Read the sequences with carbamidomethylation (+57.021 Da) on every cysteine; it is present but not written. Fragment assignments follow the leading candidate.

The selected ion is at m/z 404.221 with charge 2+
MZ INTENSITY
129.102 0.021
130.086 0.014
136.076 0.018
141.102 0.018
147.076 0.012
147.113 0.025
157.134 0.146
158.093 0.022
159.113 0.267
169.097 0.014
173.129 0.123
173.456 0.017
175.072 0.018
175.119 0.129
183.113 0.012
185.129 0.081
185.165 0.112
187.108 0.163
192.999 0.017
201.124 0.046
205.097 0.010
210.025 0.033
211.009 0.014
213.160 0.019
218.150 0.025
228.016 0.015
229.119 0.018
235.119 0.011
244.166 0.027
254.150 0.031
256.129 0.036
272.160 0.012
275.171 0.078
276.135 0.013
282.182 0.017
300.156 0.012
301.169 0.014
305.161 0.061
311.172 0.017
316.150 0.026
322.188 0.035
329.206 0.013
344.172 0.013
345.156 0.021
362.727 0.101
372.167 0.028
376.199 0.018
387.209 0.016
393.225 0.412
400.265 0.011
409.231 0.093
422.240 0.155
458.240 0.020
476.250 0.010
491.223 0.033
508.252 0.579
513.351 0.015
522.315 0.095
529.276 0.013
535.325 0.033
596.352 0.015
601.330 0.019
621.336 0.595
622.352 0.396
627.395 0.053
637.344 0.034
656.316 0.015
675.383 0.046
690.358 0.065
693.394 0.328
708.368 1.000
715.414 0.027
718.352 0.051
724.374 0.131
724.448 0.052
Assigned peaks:
mz,ion
158.09,y1-NH3+
159.11,a2+
169.10,b2-H2O+
173.13,SI-CO internal
175.12,y1+
183.11,SI-H2O internal
187.11,b2+
201.12,SI internal
229.12,ID internal
282.18,b3-H2O+
300.16,IDA internal
305.16,y2-NH3+
311.17,y5++
316.15,SID internal
322.19,y2+
376.20,y3-NH3+
393.23,y3+
491.22,y4-NH3+
508.25,y4+
621.34,y5+
690.36,y6-H2O+
708.37,y6+
Ranking:
- VSIDAFR, probability 0.99
Formula: C36H58N10O11 | Calculated mass: 806.4287 Da | Bonds covered: 6 of 6 | Source protein: Beta sliding clamp (dnaN, A0A916KMT6) | Residues whose order the peaks leave open: none
Probable co-eluting peptide: IASIFGAK (2+, m/z 403.74): y1+ 147.11, b2+ 185.13, y2+ 218.15, b3+ 272.16, y3+ 275.17, y4+ 422.24, y5+ 535.33, y6+ 622.35, y7+ 693.39

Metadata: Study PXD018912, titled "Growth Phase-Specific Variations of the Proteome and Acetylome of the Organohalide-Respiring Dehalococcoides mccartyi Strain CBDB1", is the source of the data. This one is from Dehalococcoides mccartyi CBDB1. The study examines how the proteome and the lysine acetylome of the organohalide-respiring bacterium Dehalococcoides mccartyi strain CBDB1 change across growth phases when it grows on 1,2,3-trichlorobenzene. Triplicate cultures were harvested in exponential and stationary phase. A second experiment also covered the inoculum and a control culture without electron acceptor, alongside transcript quantification of reductive dehalogenase genes. Sample conditions: strain: CBDB1; material: cells; medium: carbonate-buffered synthetic medium with acetate, hydrogen and 1,2,3-trichlorobenzene. Protein cleavage by trypsin.